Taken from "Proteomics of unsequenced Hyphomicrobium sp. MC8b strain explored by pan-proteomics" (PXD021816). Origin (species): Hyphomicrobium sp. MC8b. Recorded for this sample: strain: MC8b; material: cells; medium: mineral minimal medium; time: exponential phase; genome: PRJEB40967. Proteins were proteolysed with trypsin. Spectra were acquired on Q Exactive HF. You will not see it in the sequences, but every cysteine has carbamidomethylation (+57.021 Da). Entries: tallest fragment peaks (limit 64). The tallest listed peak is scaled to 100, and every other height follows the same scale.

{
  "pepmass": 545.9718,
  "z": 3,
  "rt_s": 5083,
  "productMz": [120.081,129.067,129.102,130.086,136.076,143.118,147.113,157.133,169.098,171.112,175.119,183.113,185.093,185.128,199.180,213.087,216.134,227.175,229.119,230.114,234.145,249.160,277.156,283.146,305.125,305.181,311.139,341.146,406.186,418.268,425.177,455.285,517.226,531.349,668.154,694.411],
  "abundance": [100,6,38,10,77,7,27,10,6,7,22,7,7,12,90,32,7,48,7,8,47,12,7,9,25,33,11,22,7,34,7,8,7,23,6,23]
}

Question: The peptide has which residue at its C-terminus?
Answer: That is lysine (K).

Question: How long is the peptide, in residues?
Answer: The peptide is 14 residues long.

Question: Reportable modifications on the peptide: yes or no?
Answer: None.

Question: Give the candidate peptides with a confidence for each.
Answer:
#1 LILDPDQFYILASK (0.99)

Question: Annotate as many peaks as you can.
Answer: 147.113 -> y1 | 234.145 -> y2 | 305.181 -> y3 | 418.268 -> y4 | 531.349 -> y5 | 694.411 -> y6 | 227.175 -> b2 | 455.285 -> b4 | 129.102 -> y1-H2O | 130.086 -> y1-NH3 | 216.134 -> y2-H2O | 199.180 -> a2 | 157.133 -> int LA-CO | 185.093 -> int DP-CO | 185.128 -> int LA | 213.087 -> int DP | 229.119 -> int LD | 249.160 -> int YI-CO | 277.156 -> int YI | 283.146 -> int FY-CO | 311.139 -> int FY | 341.146 -> int PDQ | 120.081 -> F immonium | 136.076 -> Y immonium

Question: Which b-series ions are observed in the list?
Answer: b2 and b4.

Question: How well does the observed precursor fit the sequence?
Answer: Using the theoretical m/z of 545.9713, one obtains an error of +1.0 ppm.